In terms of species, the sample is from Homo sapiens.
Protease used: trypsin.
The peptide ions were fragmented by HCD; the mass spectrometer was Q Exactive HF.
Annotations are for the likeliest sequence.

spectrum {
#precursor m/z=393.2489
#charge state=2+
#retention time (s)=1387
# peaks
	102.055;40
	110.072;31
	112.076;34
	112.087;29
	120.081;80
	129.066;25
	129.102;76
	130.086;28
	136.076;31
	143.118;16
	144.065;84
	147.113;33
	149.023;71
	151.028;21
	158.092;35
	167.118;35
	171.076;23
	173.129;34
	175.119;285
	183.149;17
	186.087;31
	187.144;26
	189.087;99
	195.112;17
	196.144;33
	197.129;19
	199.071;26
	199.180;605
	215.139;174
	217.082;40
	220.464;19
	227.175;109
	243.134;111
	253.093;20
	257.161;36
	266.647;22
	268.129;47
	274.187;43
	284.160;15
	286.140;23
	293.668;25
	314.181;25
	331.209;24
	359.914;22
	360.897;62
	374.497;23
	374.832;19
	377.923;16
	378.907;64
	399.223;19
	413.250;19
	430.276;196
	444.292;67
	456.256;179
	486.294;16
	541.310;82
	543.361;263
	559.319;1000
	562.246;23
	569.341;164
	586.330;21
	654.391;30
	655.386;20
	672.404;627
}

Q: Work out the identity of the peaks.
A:
| m/z | ion |
|---|---|
| 559.319 | y5 |
| 672.404 | y6 |
| 199.180 | a2 |
| 175.119 | y1 |
| 430.276 | y4 |
| 215.139 | internal-LE-28 |
| 243.134 | internal-LE |
| 227.175 | b2 |
| 541.310 | y5-18 |
| 102.055 | immonium E |
| 158.092 | y1-17 |
| 654.391 | y6-18 |
| 112.087 | immonium R-17 |
| 314.181 | y3-17 |
| 331.209 | y3 |
| 413.250 | y4-17 |

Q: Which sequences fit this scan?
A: ILEVVGR
Match confidence: high

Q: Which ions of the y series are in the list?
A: y1, y3, y4, y5 and y6.

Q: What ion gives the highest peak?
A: The identity of the m/z 559.319 peak is y5: the last 5 residues (EVVGR), charge 1+.

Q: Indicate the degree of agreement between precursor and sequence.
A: Calculation gives m/z 393.2476, hence an error of +3.3 ppm.